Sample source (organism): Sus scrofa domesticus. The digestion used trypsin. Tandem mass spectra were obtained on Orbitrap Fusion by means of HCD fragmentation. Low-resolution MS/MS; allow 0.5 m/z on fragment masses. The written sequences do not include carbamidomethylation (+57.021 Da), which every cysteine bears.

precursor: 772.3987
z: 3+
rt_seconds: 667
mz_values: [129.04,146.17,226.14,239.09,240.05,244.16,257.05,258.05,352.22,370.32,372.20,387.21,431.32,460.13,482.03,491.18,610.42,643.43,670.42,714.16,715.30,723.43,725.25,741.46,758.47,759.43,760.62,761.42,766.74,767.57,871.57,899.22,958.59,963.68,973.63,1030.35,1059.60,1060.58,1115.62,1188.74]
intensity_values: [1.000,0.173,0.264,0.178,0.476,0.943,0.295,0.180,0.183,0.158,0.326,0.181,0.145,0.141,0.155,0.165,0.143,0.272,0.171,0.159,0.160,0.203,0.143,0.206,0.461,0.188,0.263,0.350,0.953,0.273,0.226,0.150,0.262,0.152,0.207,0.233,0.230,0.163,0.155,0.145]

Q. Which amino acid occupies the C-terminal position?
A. That is lysine (K).

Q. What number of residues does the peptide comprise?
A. The peptide has 20 residues.

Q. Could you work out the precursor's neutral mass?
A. 2314.174 Da = 3 × (m/z − 1.00728).

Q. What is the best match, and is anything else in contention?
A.
* QQIKENKEEETSIDAAEKPK: 99%

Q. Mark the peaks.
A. b2++ or y1-H2O+ = 129.04; y2-H2O+ = 226.14; b2-H2O+ = 239.09; b2-NH3+ = 240.05; y2+ = 244.16; b2+ = 257.05; b3-H2O+ = 352.22; b3+ = 370.32; y3+ = 372.20; b5-NH3+ = 610.42; y6+ = 643.43; b11-H2O++ = 670.42; b6+ = 741.46; y7+ = 758.47; y7+ isotope = 759.43; precursor-H2O+++ = 766.74; y8+ = 871.57; b16-H2O++ = 899.22; y9+ = 958.59; b17-H2O++ = 963.68; y17++ = 973.63; y18++ = 1030.35; y10+ = 1059.60; y10+ isotope = 1060.58; y11+ = 1188.74

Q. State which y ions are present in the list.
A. y2, y3, y6, y7, y8, y9, y10, y11, y17 and y18.

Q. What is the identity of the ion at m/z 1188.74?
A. The peak at m/z 1188.74 is the ion y11+, which here means the last 11 residues (ETSIDAAEKPK), charge 1+.